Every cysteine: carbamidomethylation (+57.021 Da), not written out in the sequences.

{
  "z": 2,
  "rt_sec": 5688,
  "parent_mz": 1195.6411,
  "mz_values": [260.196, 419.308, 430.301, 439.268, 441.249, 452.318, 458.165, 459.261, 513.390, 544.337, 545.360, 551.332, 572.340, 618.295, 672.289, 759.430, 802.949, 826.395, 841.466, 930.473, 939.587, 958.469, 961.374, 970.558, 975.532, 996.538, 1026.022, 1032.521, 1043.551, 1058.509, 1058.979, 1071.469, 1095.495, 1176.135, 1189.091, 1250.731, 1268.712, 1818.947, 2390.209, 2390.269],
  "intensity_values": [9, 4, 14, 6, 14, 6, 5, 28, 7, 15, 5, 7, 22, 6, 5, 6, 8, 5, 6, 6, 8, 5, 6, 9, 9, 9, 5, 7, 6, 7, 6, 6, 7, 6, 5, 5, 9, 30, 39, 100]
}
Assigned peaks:
* 260.20 = y2
* 430.30 = y4
* 441.25 = b4-H2O
* 459.26 = b4
* 544.34 = y5
* 572.34 = b5
* 759.43 = y8
* 970.56 = b9
* 975.53 = y10-H2O
* 1268.71 = b12
* 1818.95 = y18
* 2390.27 = precursor
Matches: {"IITMLPTSINAIEAYSGANGILK": "90%"}
Precursor mass error: -10.5 ppm
Bond coverage: 8 of 22
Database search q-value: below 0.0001
Source protein: 3-hydroxyisobutyrate dehydrogenase, mitochondrial (HIBADH, Q2HJD7)
Protein positions: 99-121
Observed mass: 2389.268 Da
Residues the ladder does not order: I1-M4, P6-I9, N10-I12, E13-Y15, S16-A18, G20-I21, L22-K23

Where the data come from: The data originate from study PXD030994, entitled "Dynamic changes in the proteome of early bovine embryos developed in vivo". The sample analysed here came from Bos taurus. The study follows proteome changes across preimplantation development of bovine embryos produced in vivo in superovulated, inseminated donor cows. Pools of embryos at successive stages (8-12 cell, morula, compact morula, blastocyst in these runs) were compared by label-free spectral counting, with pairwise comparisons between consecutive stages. The sample: strain: Holstein (donor dams); material: pooled embryos; setting: developed in vivo; time: 8-12 cell stage. Cleaved with trypsin. Spectrometer: timsTOF Pro.